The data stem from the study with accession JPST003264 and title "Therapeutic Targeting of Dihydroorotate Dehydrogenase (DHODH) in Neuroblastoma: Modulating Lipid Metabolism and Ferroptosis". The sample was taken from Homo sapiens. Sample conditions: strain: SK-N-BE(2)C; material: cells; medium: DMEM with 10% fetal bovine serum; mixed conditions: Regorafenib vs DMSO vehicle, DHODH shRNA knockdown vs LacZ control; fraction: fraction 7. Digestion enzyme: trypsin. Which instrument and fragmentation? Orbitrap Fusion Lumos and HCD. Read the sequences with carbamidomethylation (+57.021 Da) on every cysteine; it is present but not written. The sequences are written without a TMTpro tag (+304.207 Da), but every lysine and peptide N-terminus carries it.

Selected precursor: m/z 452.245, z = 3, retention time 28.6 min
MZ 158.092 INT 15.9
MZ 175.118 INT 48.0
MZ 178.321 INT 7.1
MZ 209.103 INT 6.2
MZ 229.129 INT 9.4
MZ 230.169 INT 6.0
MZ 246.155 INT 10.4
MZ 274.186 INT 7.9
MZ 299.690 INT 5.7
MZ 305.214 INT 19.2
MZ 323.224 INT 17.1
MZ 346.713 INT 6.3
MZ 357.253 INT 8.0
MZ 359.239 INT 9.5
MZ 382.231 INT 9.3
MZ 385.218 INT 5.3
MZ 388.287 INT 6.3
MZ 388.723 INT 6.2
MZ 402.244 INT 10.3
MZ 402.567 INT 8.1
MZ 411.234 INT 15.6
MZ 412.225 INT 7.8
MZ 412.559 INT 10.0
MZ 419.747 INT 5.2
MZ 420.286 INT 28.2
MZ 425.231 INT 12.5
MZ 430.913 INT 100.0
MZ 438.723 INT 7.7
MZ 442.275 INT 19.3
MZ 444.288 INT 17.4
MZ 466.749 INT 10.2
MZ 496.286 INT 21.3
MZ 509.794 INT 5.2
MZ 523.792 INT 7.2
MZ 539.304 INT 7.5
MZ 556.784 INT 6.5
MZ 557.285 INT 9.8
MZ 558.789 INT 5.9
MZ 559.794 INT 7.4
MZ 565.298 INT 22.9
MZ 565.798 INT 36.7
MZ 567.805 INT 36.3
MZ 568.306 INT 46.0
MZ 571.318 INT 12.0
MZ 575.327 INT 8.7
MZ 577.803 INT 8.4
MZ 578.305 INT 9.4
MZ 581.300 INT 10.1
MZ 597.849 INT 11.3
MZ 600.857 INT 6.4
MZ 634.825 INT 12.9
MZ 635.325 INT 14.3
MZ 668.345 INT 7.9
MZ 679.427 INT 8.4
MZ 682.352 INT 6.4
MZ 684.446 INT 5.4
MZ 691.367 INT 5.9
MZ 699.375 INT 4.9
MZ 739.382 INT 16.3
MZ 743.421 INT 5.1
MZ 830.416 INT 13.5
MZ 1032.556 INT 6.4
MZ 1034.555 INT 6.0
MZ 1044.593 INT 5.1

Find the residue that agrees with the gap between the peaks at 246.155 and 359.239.
Gap: 113.084 | Match: leucine or isoleucine (L/I) | Residue mass: 113.084

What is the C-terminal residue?
R (arginine).

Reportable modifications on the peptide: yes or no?
Yes, as follows: oxidation on M5.

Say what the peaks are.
{"y1-NH3": 158.09, "y1": 175.12, "y2-NH3": 229.13, "y2": 246.16, "tag ion": 305.21, "y3": 359.24, "b4++": 425.23, "precursor-CH4SO+++": 430.91, "y4-CH4SO": 442.28, "y5-CH4SO": 571.32, "b2-NH3": 575.33, "y6-CH4SO": 699.38, "y7-CH4SO": 830.42}

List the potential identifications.
RMQEM[Oxidation]IAR (0.99)

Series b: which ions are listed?
b4.

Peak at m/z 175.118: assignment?
Peak at m/z 175.118, assigned y1: the last residue (R), charge 1+.

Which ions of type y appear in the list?
y1, y2 and y3.